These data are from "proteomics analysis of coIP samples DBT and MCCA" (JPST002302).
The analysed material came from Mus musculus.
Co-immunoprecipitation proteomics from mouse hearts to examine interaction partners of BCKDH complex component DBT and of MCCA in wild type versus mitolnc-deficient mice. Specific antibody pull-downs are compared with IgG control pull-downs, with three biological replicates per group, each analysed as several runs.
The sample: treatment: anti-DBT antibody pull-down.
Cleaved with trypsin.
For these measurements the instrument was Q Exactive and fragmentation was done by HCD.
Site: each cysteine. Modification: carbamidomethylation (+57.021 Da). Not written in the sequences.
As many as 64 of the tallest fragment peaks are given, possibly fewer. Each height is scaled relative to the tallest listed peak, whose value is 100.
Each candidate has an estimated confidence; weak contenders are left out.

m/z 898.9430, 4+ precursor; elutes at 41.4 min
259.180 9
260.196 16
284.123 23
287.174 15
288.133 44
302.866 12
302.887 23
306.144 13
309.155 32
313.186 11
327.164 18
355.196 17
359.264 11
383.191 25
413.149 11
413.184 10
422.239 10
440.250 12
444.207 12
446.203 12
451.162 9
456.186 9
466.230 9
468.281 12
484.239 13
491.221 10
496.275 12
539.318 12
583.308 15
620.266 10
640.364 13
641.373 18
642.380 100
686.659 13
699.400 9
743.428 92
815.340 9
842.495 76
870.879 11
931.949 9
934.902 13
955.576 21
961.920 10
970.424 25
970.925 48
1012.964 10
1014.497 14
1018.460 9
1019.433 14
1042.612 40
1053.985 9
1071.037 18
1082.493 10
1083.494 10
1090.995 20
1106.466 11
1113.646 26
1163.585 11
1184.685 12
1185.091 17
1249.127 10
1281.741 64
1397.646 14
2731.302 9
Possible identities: {"CQIKNDAGMQECYATLSVLEPAAIVEKPESIK": "60%"}
Neutral mass: 3591.743 Da
Assigned peaks: y2+ (260.196), b8++ (444.207), y12++ (641.373), y9+ (1042.612), b19-NH3++ (1083.494), y10+ (1113.646), y11+ (1184.685), y12+ (1281.741)